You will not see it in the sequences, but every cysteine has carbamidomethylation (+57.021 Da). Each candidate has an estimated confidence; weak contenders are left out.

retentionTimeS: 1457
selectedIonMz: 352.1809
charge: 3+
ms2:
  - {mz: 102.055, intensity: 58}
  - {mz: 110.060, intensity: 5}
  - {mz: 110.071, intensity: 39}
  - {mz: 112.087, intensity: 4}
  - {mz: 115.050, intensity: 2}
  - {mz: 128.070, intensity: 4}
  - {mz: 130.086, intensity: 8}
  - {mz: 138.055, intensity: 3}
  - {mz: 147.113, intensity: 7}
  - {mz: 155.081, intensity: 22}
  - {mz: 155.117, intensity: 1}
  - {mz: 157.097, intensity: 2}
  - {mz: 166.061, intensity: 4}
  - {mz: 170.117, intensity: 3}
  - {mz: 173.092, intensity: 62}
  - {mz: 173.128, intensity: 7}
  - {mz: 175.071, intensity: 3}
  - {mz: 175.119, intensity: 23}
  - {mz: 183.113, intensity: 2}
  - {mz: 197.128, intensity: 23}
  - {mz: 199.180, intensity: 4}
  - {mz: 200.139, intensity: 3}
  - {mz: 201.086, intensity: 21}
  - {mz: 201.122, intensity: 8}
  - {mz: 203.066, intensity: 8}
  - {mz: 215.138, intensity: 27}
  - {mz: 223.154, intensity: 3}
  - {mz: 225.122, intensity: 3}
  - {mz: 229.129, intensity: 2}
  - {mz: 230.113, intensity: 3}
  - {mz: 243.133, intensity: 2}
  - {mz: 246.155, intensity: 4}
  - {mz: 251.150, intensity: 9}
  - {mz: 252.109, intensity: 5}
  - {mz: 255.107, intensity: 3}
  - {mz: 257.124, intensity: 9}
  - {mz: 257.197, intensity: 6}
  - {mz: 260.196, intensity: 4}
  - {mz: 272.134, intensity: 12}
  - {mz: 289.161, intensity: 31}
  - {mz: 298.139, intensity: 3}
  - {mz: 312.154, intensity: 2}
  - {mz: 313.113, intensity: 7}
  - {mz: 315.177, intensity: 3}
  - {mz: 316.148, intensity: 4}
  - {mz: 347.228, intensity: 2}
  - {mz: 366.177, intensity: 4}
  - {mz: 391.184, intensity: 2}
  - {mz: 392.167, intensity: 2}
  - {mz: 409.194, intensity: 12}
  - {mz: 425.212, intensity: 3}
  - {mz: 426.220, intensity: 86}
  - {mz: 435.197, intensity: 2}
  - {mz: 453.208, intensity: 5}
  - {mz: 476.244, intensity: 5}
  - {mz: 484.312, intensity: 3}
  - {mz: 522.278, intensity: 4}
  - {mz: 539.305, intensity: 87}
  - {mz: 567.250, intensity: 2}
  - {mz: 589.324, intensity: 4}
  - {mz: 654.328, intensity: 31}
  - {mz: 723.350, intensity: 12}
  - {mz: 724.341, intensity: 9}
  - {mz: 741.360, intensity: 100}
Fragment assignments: 175.119 (y1 +R); 289.161 (y2 +N); 426.220 (y3 +H); 539.305 (y4 +L); 654.328 (y5 +D); 741.360 (y6 +S); 201.086 (b2 +AE); 272.134 (y2-NH3); 409.194 (y3-NH3); 522.278 (y4-NH3); 723.350 (y6-H2O); 724.341 (y6-NH3); 173.092 (a2); 173.128 (internal IS-CO); 175.071 (internal SD-CO); 183.113 (internal IS-H2O); 201.122 (internal IS); 203.066 (internal SD); 215.138 (internal EI-CO); 223.154 (internal LH-CO); 225.122 (internal EI-H2O); 243.133 (internal EI); 251.150 (internal LH); 252.109 (internal HN); 298.139 (internal ISD-H2O); 316.148 (internal ISD); 366.177 (internal DLH); 453.208 (internal SDLH); 102.055 (Imm-E); 110.071 (Imm-H); 112.087 (Imm-R-NH3)
Peptide call: AEISDLHNR
Confidence: secure
Mods: none
Elemental formula: C43H71N15O16
Calculated mass: 1053.5203 Da
Mass error: +0.5 ppm
Explained intensity: 81%
Bonds covered: 7 of 8
Measured neutral mass: 1053.521 Da

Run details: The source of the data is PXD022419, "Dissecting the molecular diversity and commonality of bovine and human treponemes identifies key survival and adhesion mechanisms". Digestion: trypsin. Note that the instrument was Q Exactive.